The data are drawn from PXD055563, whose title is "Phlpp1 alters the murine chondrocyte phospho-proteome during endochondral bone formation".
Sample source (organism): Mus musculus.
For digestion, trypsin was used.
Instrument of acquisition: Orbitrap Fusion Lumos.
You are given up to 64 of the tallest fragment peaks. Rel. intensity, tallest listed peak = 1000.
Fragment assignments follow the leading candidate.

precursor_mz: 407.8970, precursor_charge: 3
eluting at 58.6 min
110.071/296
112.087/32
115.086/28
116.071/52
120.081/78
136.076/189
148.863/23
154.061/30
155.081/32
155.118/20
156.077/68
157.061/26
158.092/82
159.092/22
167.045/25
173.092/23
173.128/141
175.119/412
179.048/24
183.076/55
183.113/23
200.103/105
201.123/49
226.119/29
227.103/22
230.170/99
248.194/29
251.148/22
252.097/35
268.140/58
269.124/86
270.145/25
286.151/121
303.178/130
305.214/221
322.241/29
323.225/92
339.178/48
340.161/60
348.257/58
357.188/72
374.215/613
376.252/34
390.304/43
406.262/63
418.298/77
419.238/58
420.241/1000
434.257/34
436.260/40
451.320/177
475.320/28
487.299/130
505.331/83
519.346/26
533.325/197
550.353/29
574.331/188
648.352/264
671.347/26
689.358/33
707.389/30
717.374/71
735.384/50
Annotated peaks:
- imm(R-NH3), 112.09
- y1-NH3, 158.09
- internal SL-CO, 173.13
- y1, 175.12
- internal SL-H2O, 183.11
- internal AQ, 200.10
- internal SL, 201.12
- y2-NH3, 286.15
- y2, 303.18
- tag ion, 305.21
- y3-NH3, 357.19
- y3, 374.22
- b1, 420.24
- y4, 487.30
- a2, 505.33
- b2, 533.33
- y5, 574.33
- b3, 648.35
- y6-H2O, 671.35
- y6, 689.36
- a4, 707.39
- b4-H2O, 717.37
- b4, 735.38
Best hit: [TMTpro]-DIDSLAQR
ID confidence: high, 99%
Mods: a TMTpro tag on the N-terminus; Calculated monoisotopic mass: 1220.6686 Da; Error: +0.5 ppm; Explained intensity: 64%; Bond coverage: 7 of 7; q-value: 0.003; Protein match: Protein ERGIC-53 (Lman1, Q9D0F3); Residues: 456-463